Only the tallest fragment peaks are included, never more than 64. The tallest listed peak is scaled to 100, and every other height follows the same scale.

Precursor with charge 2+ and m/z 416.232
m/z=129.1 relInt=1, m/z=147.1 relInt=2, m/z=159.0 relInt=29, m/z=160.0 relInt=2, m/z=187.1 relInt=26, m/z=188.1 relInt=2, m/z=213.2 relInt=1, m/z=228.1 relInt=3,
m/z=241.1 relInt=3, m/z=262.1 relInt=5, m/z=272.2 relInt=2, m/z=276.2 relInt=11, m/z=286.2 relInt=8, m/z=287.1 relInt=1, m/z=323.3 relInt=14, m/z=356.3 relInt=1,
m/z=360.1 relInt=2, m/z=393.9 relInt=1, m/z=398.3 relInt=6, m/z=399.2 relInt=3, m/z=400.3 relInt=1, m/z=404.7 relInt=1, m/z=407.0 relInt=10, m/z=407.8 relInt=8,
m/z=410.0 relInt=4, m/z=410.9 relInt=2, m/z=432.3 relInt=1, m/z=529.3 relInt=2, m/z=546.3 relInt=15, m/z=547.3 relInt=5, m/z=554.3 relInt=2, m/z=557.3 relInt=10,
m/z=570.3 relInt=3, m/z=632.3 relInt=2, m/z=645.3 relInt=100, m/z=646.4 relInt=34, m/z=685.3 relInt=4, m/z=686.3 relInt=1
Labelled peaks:
645.3  y6+
646.4  y6+ iso1
159.0  a2+
187.1  b2+
546.3  y5+
323.3  y6++
407.0  parent-H2O++
286.2  b3+
262.1  y2+
547.3  y5+ iso1
685.3  b7+
570.3  b6+
147.1  y1+
686.3  b7+ iso1
Sequence: SVVQGVDK
Certainty: strong
Next best: none
PTMs: none
Formula: C35H62N10O13
Explained intensity: 78%
Backbone bonds with an ion: 4 of 7
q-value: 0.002
Protein match: NADH-quinone oxidoreductase subunit B (nuoB, P0AFC9)
Taxon: Escherichia coli
Specificity: one end was not made by the enzyme

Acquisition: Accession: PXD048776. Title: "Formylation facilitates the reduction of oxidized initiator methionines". Organism of origin: Escherichia coli. Conditions of this sample: method: C18 nanoLC, Orbitrap Fusion Lumos, positive mode, DDA CID. Proteins were proteolysed with trypsin. Which fragmentation method? CID. Low-resolution MS/MS; allow 0.5 m/z on fragment masses.